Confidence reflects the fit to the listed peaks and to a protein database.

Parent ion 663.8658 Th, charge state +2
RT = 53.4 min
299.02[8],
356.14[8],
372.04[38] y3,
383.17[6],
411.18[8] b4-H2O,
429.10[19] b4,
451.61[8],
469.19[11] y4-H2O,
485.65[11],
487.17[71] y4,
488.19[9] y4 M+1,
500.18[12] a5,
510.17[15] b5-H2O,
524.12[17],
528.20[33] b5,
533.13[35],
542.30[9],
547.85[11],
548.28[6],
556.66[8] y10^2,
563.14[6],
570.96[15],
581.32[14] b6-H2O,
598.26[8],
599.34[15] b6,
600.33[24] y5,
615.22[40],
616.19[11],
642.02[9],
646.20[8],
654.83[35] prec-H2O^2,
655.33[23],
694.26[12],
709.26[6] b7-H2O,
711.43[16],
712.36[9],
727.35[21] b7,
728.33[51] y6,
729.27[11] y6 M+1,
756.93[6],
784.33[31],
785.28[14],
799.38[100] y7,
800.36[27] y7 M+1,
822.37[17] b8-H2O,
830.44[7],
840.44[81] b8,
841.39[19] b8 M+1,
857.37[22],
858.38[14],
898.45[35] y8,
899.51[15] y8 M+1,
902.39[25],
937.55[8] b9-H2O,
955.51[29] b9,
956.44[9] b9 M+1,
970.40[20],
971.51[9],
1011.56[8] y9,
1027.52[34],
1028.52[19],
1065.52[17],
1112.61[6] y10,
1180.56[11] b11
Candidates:
* VDTLVAQIDPQK - very strong
Modifications: none | Chemical formula: C58H99N15O20 | Error: -1.5 ppm | Explained intensity: 61% | Bonds covered: 9 of 11 | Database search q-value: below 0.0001 | Protein match: MCE family protein (HLI17_17215, A0A7Y2R634) | Measured neutral mass: 1325.717 Da

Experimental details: organism=Rhizobium cf. leguminosarum. Whole-cell lysates in SDS buffer, acetone precipitation, urea/thiourea resuspension, TCEP reduction, chloroacetamide alkylation, overnight trypsin digestion, C18 StageTip cleanup; label-free DDA on LTQ Orbitrap Elite. Recorded for this sample: material: whole cell lysate; treatment: sulfoquinovose. Digestion: trypsin. Which instrument and fragmentation? LTQ Orbitrap Elite and CID. MS2 resolution: low (0.5 m/z tolerance).